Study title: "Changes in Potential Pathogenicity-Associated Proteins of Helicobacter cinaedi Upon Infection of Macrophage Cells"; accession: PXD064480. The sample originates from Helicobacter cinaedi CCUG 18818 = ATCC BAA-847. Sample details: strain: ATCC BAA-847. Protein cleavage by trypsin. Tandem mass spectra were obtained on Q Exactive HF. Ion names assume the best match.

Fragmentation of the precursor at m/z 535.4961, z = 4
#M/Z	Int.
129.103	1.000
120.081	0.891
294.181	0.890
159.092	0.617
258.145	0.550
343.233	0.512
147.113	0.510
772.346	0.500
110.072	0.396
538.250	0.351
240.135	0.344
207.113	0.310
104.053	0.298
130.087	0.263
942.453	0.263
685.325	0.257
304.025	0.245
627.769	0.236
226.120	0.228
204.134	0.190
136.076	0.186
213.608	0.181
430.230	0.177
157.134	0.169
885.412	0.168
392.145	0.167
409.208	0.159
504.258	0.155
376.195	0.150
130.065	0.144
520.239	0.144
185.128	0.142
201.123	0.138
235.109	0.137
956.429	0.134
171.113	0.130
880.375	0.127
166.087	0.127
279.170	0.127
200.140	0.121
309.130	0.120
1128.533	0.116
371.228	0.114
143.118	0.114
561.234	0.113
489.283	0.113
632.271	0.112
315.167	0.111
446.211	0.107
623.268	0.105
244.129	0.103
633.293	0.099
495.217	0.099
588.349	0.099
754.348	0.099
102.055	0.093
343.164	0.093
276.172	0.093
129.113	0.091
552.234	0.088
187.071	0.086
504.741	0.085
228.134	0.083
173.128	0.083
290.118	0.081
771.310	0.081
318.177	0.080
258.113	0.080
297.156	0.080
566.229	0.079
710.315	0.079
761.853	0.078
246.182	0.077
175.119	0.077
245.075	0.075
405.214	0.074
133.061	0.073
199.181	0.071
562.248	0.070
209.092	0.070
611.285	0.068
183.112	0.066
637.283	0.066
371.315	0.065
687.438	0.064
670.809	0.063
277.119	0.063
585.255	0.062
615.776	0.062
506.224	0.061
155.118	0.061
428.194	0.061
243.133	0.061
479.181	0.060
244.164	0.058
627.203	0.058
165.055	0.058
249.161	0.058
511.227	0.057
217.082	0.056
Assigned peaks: [(129.103, "y1-H2O"), (120.081, "immonium F"), (294.181, "y2"), (159.092, "immonium W"), (258.145, "GIS internal"), (147.113, "y1"), (772.346, "y6"), (110.072, "immonium H"), (538.250, "y4"), (240.135, "GIS-H2O internal"), (207.113, "SF-CO internal"), (104.053, "immonium M"), (130.087, "y1-NH3"), (942.453, "y8"), (685.325, "y5"), (627.769, "b12(2+)"), (392.145, "FED internal"), (409.208, "y3"), (520.239, "y4-H2O"), (201.123, "IS internal"), (235.109, "SF internal"), (171.113, "GI internal"), (200.140, "KA internal"), (309.130, "GNH internal"), (1128.533, "y9"), (143.118, "GI-CO internal"), (561.234, "b5"), (632.271, "b6"), (315.167, "DKA internal"), (446.211, "b4"), (244.129, "DK internal"), (633.293, "y10(2+)"), (754.348, "y13(2+)"), (102.055, "immonium E"), (343.164, "y5(2+)"), (276.172, "y2-H2O"), (187.071, "AD internal"), (173.128, "IS-CO internal"), (710.315, "y12-NH3(2+)"), (245.075, "ED internal"), (405.214, "GISF internal"), (183.112, "IS-H2O internal"), (277.119, "FE internal"), (506.224, "b10(2+)"), (428.194, "b4-H2O"), (217.082, "ED-CO internal")]
Peptide call: MDKADAAGNHWGISFEDFK [99%]
Chemical formula: C95H135N25O30S; Theoretical neutral mass: 2137.9527 Da; Matched intensity: 64%; Source protein: Nitrate reductase (napA, A0AAI8QH72); Residues: 365-383; Organism: Helicobacter cinaedi; Precursor neutral mass: 2137.955 Da